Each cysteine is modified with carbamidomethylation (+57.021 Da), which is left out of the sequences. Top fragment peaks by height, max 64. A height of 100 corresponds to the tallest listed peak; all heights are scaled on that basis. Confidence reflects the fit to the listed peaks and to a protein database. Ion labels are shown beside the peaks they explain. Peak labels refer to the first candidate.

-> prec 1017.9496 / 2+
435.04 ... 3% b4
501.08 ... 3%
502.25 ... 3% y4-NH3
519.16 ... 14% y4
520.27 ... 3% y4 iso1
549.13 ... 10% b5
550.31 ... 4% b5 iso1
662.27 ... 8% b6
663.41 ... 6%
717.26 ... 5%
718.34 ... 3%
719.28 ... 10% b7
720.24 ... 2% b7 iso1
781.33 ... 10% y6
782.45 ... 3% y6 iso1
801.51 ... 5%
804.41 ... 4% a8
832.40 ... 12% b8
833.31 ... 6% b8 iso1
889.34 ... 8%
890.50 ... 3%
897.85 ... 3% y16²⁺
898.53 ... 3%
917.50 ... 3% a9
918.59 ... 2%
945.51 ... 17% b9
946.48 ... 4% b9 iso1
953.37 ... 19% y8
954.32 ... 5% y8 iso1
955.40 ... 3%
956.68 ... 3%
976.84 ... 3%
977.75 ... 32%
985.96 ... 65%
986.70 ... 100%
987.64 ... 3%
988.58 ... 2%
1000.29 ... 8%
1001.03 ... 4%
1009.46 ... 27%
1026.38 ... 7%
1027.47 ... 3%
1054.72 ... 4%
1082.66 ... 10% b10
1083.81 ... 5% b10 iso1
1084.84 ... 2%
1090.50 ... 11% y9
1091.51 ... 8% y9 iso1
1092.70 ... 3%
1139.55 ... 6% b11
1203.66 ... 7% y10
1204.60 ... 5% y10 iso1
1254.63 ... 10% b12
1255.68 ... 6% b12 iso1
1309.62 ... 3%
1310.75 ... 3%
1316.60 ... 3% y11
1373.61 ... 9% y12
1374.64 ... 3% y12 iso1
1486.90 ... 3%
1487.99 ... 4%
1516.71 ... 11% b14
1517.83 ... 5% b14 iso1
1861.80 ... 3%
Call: (-17.03)-QEGHNLGLLHGDM(+15.99)DQSER (99%)
Mods: cyclisation to pyroglutamate on the N-terminus and oxidation on M13 | Calculated monoisotopic mass: 2033.8861 Da | Precursor mass error: -0.7 ppm | Explained intensity: 43% | From protein: ATP-dependent RNA helicase DDX42 (Ddx42, Q810A7) | Residues: 520-537 | Neutral mass: 2033.885 Da | Stretches of unproven order: Q1-E2, G3-H4, M13-D14, Q15-R18

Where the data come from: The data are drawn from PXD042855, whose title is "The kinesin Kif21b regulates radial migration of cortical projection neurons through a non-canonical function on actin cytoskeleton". Sample species: Mus musculus. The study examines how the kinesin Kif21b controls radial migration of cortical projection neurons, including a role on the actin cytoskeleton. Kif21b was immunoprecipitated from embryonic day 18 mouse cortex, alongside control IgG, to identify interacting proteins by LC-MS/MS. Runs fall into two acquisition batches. Experimental condition: material: brain cortex; time: embryonic day 18. Proteins were digested with trypsin. MS2 spectra: CID, acquired on Orbitrap Exploris 480. Fragments were measured at unit resolution, so match them within 0.5 m/z.